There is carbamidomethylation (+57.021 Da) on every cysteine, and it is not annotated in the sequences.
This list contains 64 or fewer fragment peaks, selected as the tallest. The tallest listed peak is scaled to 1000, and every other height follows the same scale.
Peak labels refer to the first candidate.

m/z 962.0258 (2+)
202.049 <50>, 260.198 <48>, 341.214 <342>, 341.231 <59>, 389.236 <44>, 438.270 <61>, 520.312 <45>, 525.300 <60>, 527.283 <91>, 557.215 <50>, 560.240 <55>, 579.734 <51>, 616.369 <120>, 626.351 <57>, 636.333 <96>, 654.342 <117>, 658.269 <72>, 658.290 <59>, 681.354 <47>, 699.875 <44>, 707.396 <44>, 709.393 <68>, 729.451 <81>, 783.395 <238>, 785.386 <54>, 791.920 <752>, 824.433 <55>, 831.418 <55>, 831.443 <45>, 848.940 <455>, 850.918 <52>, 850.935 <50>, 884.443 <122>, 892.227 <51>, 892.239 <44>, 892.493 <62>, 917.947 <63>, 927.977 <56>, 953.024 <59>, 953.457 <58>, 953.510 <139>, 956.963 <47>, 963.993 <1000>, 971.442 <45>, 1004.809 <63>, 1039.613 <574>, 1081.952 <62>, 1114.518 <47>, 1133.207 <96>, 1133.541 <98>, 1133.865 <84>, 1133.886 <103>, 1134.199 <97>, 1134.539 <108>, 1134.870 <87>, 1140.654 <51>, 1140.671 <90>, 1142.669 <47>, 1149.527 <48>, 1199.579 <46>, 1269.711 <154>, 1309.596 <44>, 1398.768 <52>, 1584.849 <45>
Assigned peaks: {"260.20": "y2+", "341.21": "b3+", "389.24": "y3+", "438.27": "b4+", "520.31": "y9++", "525.30": "b5+", "616.37": "y5+", "626.35": "y11-H2O++", "636.33": "b6-H2O+", "654.34": "b6+", "699.88": "y12++", "729.45": "y6+", "783.40": "b7+", "791.92": "y14++", "848.94": "y15++", "884.44": "b8+", "953.02": "precursor-H2O++", "953.51": "precursor-NH3++", "1039.61": "y9+", "1140.65": "y10+", "1269.71": "y11+", "1398.77": "y12+"}
Best candidate: IINPSEETPVNIVQELK
Probability correct: 0.99
Molecular formula: C85H143N21O29; Precursor mass error: +0.5 ppm; Share of listed intensity explained: 51%; Backbone bonds with an ion: 11 of 16; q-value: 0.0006; Source protein: Myo-inositol-1-phosphate synthase GAPDH-like domain-containing protein (NEF87_000715, A0ABY6HLP1); Taxon: Candidatus Lokiarchaeum; Measured neutral mass: 1922.037 Da

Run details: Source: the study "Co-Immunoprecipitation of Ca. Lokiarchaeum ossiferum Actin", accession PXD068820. The sample under study is from Candidatus Lokiarchaeum ossiferum. Conditions of this sample: material: formaldehyde-crosslinked cell lysate; treatment: IgG beads (control); extract: immunoprecipitation, on-bead digest. Cleavage enzyme: trypsin. Instrument of acquisition: timsTOF HT.